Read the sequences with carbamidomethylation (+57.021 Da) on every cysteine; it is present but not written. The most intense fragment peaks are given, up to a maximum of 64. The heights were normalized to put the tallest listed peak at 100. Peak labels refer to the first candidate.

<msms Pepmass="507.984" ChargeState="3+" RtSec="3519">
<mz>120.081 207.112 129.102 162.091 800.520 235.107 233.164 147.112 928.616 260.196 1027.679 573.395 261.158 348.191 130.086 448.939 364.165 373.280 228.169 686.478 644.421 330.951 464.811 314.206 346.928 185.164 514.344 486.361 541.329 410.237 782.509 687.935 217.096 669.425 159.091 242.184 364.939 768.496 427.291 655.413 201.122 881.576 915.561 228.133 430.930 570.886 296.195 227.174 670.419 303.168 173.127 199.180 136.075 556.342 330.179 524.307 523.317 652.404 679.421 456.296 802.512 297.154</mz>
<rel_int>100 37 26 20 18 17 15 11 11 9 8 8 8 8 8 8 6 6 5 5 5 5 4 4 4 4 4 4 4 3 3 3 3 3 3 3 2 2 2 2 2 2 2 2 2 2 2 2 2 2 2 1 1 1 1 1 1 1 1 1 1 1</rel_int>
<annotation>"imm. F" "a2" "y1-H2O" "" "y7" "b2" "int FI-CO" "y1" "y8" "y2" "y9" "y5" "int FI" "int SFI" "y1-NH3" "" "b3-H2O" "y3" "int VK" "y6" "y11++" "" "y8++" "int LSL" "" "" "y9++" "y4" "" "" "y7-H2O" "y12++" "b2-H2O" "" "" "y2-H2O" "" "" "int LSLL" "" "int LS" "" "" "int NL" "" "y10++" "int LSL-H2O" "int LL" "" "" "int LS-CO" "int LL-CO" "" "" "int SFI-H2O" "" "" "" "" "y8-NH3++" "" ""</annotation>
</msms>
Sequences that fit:
1. FSFIVKNLSLLIK - firm
PTMs: none; Chemical formula: C75H124N16O17; Source protein: Natural killer cell receptor 2B4 (CD244, Q9BZW8); Position in protein: 83-95; Precursor neutral mass: 1520.930 Da

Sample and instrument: Sample species: Homo sapiens. The protein sample was treated with trypsin for digestion. MS/MS fragmentation: HCD.